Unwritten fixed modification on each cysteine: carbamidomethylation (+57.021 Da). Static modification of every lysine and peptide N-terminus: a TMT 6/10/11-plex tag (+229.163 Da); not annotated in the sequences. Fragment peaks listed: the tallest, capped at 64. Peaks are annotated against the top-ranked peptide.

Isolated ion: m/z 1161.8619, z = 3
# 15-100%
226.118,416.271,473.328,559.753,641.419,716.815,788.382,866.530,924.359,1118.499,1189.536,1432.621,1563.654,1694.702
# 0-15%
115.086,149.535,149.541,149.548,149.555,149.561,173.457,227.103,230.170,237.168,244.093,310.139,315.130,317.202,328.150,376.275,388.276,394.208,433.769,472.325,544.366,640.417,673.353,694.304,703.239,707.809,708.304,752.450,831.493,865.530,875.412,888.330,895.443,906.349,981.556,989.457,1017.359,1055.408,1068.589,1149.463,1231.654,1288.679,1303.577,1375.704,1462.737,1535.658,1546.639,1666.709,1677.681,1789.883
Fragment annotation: 376.275 (y(1) +K) | 473.328 (y(2) +P) | 237.168 (y(2)^2) | 544.366 (y(3) +A) | 641.419 (y(4) +P) | 866.530 (y(6) +PQ) | 433.769 (y(6)^2) | 981.556 (y(7) +D) | 1068.589 (y(8) +S) | 1231.654 (y(9) +Y) | 1288.679 (y(10) +G) | 1375.704 (y(11) +S) | 1462.737 (y(12) +S) | 1789.883 (y(15) +PET) | 895.443 (y(15)^2) | 317.202 (b(1) +S) | 416.271 (b(2) +V) | 673.353 (b(4) +PC) | 788.382 (b(5) +D) | 875.412 (b(6) +S) | 989.457 (b(7) +N) | 1118.499 (b(8) +E) | 1189.536 (b(9) +A) | 1303.577 (b(10) +N) | 1432.621 (b(11) +E) | 1563.654 (b(12) +M) | 1694.702 (b(13) +M) | 752.450 (y(5)-NH3) | 1546.639 (b(12)-NH3) | 1677.681 (b(13)-NH3) | 388.276 (a(2)) | 1535.658 (a(12)) | 1666.709 (a(13)) | 226.118 (int(PQ)) | 227.103 (int(PE)) | 244.093 (int(NE)) | 310.139 (int(PET-H2O)) | 315.130 (int(NEA)) | 328.150 (int(PET)) | 394.208 (int(PQPA)) | 703.239 (int(PCDSNE)) | 230.170 (tag ion)
Sequences that fit:
  SVPCDSNEANEMMPETSSGYSDPQPAPK (99%)
Monoisotopic mass: 3482.5682 Da
Precursor error: -1.2 ppm
Cleavages seen: 23 of 27
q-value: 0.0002
Neutral mass: 3482.564 Da
Residues the ladder does not order: P3-C4, P14-T16, P23-Q24

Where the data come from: This one is from Homo sapiens. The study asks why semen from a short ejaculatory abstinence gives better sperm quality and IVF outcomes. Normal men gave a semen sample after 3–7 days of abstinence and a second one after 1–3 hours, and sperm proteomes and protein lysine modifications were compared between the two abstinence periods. enzyme=trypsin. The fragmentation method was HCD, and the measurements were made on Orbitrap Fusion.